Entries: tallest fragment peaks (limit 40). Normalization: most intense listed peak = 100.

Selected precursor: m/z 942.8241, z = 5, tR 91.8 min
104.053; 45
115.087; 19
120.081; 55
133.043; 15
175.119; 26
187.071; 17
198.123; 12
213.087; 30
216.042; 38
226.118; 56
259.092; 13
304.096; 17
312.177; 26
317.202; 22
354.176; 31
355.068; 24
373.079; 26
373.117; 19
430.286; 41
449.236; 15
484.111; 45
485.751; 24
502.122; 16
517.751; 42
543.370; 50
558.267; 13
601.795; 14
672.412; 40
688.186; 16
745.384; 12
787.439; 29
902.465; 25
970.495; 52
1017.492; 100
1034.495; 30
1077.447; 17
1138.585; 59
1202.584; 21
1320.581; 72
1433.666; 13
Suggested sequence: (+229.16)-SLLEDDDMGDLVDAEEY(+79.97)LVPQQGFFC(+57.02)PDPAPGAGGM(+15.99)VHHR
Confidence: 85%
Formula: C198[13C]4H303N51[15N]O70PS3
Calculated mass: 4709.0753 Da
Precursor error: +1.9 ppm
Backbone bonds with an ion: 14 of 39
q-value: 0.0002
Stretches of unproven order: M8-D10, V12-D28, P29-A30, P31-V37
Ions assigned:
mz,ion
104.053,immonium M
120.081,immonium F
133.043,immonium C(cam)
175.119,y1
187.071,internal-DA
198.123,internal-PQ-CO
213.087,internal-PD
216.042,immonium Y(ph)
226.118,internal-PQ
259.092,internal-EE
304.096,internal-DMG
312.177,y2
317.202,b1
354.176,internal-PQQ
355.068,internal-EY(+79.97)-H2O
373.079,internal-EY(+79.97)
373.117,internal-C(+57.02)PD
430.286,b2
449.236,y3
484.111,internal-EEY(+79.97)-H2O
485.751,y10-CH4SO^2
502.122,internal-EEY(+79.97)
517.751,y10^2
543.370,b3
558.267,internal-PQQGF
601.795,y12^2
672.412,b4
745.384,y7-CH4SO
787.439,b5
902.465,b6
970.495,y10-CH4SO
1017.492,b7
1034.495,y10
1138.585,y12-CH4SO
1202.584,y12
1320.581,b10
1433.666,b11

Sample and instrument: Taxon: Homo sapiens. The protease used was trypsin. Recorded with HCD fragmentation (instrument: Q Exactive).